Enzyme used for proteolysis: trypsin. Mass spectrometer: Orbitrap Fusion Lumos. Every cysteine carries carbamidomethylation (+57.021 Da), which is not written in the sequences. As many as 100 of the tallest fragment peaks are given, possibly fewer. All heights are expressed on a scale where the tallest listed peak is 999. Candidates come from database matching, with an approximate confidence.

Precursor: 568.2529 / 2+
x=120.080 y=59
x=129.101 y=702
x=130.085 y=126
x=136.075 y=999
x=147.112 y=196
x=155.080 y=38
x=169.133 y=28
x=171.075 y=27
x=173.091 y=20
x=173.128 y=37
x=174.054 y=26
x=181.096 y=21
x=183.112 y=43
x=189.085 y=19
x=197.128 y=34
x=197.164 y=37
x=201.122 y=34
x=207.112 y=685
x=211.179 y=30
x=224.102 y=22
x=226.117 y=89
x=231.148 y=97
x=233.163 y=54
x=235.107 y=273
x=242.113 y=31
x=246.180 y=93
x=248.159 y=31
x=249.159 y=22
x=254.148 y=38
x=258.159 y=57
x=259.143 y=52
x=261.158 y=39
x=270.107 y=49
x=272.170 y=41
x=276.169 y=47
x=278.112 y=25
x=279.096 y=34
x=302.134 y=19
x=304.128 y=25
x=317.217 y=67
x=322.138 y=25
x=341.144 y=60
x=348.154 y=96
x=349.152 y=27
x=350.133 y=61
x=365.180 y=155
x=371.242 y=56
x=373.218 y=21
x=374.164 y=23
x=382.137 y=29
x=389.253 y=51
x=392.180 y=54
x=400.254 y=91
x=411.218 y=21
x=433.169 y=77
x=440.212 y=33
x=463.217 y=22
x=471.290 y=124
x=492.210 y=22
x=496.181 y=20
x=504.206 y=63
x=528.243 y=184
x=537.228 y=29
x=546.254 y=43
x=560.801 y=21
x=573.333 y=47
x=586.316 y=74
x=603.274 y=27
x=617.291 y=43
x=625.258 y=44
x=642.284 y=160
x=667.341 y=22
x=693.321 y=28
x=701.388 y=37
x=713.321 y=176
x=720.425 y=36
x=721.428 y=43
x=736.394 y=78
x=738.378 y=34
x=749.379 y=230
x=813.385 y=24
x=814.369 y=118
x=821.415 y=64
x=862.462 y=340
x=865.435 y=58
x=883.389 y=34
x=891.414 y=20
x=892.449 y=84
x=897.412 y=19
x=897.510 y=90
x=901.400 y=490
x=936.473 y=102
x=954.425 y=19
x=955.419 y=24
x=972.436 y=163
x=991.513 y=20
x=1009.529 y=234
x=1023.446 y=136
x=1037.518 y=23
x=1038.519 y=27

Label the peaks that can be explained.
147.112,y_1 +K
365.180,y_2 +W[Dioxidation]
528.243,y_3 +Y
642.284,y_4 +N
713.321,y_5 +A
814.369,y_6 +T
901.400,y_7 +S
972.436,y_8 +A
235.107,b_2 +YA
322.138,b_3 +S
129.101,y_1-H2O
130.085,y_1-NH3
348.154,y_2-NH3
625.258,y_4-NH3
883.389,y_7-H2O
954.425,y_8-H2O
955.419,y_8-NH3
304.128,b_3-H2O
207.112,a_2
155.080,internal TA-H2O
171.075,internal ST-H2O
173.091,internal TA
189.085,internal ST
278.112,internal NY
374.164,internal STAN
382.137,internal YW[Dioxidation]
496.181,internal NYW[Dioxidation]
136.075,immonium Y

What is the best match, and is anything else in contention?
* YASTANYW[Dioxidation]K - good, 90%